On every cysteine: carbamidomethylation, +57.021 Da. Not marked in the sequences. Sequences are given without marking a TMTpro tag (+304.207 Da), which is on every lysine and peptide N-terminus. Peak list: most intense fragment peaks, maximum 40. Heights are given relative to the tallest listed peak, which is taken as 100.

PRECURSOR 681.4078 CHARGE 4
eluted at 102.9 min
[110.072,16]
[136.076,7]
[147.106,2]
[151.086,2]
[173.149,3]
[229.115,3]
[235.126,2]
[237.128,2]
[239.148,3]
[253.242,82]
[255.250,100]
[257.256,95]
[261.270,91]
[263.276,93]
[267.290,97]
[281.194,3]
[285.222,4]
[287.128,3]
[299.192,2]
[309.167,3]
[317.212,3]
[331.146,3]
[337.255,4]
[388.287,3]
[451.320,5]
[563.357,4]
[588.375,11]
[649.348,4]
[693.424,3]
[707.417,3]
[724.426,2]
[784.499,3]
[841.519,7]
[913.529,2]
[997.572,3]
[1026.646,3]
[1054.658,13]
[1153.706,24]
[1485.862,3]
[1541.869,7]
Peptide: KTSEVPYAGINIGPVHK (90%)
PTMs: only the fixed ones
Molecular formula: C106[13C]21H207N25[15N]6O33
Calculated monoisotopic mass: 2721.5999 Da
Precursor error: +0.8 ppm
Share of listed intensity explained: 11%
Backbone bonds with an ion: 7 of 16
Peptide ends: one end was not made by the enzyme
Order not shown by the fragments: K1-V5, P6-Y7, A8-G9, I10-I12, P14-V15
Ion assignments:
imm(H) 110.07
imm(Y) 136.08
y1 451.32
y2 588.38
b7²⁺ 707.42
y4 784.50
y5 841.52
b5 1153.71
b9 1541.87

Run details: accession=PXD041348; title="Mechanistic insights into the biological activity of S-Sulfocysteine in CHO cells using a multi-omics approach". This sample is of Cricetulus griseus origin. The study examines how S-sulfocysteine, a cysteine derivative used in feeds, is taken up and metabolized by antibody-producing CHO-K1 GS cells during a fed-batch process. Cells fed cysteine or S-sulfocysteine were sampled over culture days for metabolomics and TMT-based proteomics. These runs are high-pH fractions of one TMT-multiplexed day-10 proteome sample. Proteins were digested with trypsin. Spectrometer: timsTOF Pro.